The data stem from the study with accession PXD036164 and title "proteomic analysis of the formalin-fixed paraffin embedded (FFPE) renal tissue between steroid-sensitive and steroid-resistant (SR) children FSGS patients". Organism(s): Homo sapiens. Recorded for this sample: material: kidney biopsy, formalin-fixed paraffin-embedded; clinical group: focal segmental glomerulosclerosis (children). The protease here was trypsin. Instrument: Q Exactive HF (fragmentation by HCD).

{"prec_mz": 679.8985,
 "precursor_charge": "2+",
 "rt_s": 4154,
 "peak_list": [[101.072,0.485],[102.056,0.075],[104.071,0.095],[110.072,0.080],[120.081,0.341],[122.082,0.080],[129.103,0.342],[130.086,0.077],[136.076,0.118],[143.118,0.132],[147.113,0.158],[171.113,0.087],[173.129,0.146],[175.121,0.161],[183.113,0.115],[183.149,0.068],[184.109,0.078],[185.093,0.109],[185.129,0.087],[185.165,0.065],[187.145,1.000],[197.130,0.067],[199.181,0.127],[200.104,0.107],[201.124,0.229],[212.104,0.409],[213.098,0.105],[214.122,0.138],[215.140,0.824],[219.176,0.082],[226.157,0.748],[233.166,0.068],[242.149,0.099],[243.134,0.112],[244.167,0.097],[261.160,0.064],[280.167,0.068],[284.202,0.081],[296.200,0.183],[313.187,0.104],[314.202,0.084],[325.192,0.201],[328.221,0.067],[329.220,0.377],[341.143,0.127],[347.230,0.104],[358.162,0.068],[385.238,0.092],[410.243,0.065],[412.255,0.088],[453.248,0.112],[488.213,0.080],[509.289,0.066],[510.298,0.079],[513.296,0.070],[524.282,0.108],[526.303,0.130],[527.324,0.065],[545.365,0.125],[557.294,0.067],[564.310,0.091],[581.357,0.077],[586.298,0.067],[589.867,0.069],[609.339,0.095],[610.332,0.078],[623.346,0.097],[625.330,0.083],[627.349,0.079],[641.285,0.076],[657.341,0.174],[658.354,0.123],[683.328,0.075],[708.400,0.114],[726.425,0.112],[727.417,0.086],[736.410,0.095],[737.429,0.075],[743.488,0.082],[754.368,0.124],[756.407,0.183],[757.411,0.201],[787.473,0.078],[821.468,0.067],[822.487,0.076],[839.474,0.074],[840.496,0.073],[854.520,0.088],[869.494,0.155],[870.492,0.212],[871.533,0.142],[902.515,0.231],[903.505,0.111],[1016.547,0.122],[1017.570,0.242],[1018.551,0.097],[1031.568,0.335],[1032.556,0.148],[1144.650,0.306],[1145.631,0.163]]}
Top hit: TLIEDEIATILK
Chance of being right: 90%
Mods: none
Calculated monoisotopic mass: 1357.7704 Da
Precursor mass error: +8.8 ppm
Backbone bonds with an ion: 5 of 11
From protein: Serine/threonine-protein kinase 3 (STK3, Q13188)
Position in protein: 117-128
Protein's organism: Homo sapiens
Measured neutral mass: 1357.782 Da
Residues the ladder does not order: T1-L2, D5-I7, A8-L11
Identified fragments: 147.113 is y(1) | 545.365 is y(5) | 902.515 is y(8) | 1031.568 is y(9) | 1144.650 is y(10) | 215.140 is b(2) | 328.221 is b(3) | 129.103 is y(1)-H2O | 130.086 is y(1)-NH3 | 385.238 is y(7)-H2O++ | 564.310 is y(10)-NH3++ | 197.130 is b(2)-H2O | 683.328 is b(6)-H2O | 187.145 is a(2) | 358.162 is IED internal | 102.056 is imm E
Apparently also in the isolation window: DPQFLVTFFSR (2+, m/z 678.86): 341.143 is b(3) | 488.213 is b(4) | 657.341 is y(5) | 756.407 is y(6) | 869.494 is y(7)